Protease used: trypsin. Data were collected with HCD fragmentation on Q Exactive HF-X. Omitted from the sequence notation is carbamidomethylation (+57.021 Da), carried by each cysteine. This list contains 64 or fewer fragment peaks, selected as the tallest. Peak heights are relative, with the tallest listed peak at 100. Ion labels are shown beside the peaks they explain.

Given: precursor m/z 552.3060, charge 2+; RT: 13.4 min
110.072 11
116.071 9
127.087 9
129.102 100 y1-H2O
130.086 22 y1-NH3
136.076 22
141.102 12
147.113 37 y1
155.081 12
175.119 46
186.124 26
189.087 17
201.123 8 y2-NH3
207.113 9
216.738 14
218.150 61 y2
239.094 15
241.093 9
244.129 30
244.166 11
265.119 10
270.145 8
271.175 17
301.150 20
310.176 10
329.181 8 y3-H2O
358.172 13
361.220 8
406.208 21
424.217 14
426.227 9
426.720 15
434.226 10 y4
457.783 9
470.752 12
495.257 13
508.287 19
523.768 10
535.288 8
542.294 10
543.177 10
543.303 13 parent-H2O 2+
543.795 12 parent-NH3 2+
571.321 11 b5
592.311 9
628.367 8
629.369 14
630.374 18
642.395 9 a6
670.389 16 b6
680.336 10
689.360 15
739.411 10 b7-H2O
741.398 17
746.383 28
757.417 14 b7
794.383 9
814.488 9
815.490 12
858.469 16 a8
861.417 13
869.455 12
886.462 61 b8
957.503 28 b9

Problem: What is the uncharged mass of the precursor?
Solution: Neutral mass = 2 × (m/z − 1.00728) = 1102.597 Da.

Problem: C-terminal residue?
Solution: Lysine (K)

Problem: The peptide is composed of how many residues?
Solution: 10 residues in total.

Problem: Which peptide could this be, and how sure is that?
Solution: RVVESVSEAK [secure, 99%]

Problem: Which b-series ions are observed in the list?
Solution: b5, b6, b7, b8 and b9.

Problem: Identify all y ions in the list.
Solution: y1, y2 and y4.

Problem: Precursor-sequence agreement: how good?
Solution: Expected m/z 552.3064; deviation -0.7 ppm.

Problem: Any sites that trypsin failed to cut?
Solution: The number of missed sites is 1: after R1.